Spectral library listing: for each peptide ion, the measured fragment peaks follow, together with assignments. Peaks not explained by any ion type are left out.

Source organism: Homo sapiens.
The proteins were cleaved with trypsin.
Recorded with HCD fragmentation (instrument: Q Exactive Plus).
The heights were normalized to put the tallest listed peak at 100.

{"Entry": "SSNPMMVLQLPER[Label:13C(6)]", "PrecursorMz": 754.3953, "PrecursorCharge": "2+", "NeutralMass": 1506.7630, "mz_values": [181.1393,386.1627,407.2365,520.3195,648.3813,761.4639,860.5343,991.5734,1122.6155,1219.6713], "intensity_values": [35,20,49,29,50,100,85,96,42,87], "assignment": ["y1","b4","y3","y4","y5","y6","y7","y8","y9","y10"]}
Confidence: good

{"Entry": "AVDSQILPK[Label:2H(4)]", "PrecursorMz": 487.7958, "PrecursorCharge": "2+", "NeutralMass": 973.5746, "mz_values": [133.1275,143.1181,151.1384,171.1130,230.1804,248.1908,286.1413,313.1150,329.1829,331.1253,361.2748,444.2093,689.4507,804.4776], "intensity_values": [3,100,6,24,5,37,3,4,5,18,9,24,8,38], "assignment": ["y1-18","a2","y1","b2","y2-18","y2","b3","internal-DSQ-18","internal-SQI","internal-DSQ","y3","internal-DSQI","y6","y7"]}
Confidence: firm

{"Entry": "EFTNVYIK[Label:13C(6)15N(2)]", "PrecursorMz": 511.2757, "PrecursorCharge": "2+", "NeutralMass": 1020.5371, "mz_values": [120.0810,136.0759,137.1170,155.1273,214.1189,216.0983,249.1239,259.1084,263.1408,268.2114,277.1194,315.1676,360.1566,377.1813,431.2751,474.2011,478.2288,530.3430,573.2684,627.3604,644.3875,745.4353], "intensity_values": [88,37,37,100,10,31,73,17,11,47,7,36,18,15,53,12,17,27,16,11,35,49], "assignment": ["Imm-F","Imm-Y","y1-18","y1","internal-NV","internal-TN","a2","b2-18","internal-VY","y2","b2","internal-TNV","b3-18","internal-NVY","y3","b4-18","internal-TNVY","y4","b5-18","y5-17","y5","y6"]}
Confidence: firm